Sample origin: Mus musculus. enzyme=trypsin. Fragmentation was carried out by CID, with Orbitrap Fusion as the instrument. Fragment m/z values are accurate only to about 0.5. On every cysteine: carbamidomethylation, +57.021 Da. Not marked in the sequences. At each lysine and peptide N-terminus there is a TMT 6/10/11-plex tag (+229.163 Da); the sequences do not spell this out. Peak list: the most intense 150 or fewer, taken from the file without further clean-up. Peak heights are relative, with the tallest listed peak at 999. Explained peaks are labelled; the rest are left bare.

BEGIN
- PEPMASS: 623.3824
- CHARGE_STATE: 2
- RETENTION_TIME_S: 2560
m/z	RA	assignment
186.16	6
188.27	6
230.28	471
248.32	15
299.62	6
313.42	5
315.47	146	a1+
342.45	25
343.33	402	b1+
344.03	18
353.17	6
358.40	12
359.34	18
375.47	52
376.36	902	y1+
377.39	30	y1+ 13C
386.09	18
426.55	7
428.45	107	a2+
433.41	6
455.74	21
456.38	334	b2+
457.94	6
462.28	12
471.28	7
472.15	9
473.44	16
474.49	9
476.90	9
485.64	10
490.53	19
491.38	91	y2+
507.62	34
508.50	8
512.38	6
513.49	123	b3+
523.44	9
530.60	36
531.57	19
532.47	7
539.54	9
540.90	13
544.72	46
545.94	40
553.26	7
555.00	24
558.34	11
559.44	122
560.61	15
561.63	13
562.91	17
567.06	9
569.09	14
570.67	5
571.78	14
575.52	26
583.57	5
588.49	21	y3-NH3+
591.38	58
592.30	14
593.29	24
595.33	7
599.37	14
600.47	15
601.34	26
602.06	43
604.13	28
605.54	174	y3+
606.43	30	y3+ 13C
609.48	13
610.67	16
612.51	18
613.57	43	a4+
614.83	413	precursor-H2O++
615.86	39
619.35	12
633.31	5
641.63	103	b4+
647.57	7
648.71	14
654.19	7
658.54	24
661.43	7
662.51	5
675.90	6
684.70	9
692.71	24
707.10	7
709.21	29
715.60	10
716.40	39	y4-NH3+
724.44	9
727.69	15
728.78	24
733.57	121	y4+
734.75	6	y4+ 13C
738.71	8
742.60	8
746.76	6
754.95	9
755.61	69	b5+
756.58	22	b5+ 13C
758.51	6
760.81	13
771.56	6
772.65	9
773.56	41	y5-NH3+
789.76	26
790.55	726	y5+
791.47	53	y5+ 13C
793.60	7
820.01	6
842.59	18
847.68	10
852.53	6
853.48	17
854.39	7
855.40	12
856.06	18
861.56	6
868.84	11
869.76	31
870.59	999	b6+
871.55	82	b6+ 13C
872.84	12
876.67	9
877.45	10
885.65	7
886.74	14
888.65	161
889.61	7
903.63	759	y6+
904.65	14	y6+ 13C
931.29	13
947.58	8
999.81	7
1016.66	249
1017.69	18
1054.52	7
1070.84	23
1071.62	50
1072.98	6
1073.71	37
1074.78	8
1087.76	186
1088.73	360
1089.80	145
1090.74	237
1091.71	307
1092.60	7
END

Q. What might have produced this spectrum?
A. {"LIGQNDK": "99%"}

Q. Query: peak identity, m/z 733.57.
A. m/z 733.57 represents y4+, namely the last 4 residues (QNDK), charge 1+.

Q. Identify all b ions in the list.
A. b1, b2, b3, b4, b5 and b6.

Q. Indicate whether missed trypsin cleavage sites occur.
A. The peptide contains none.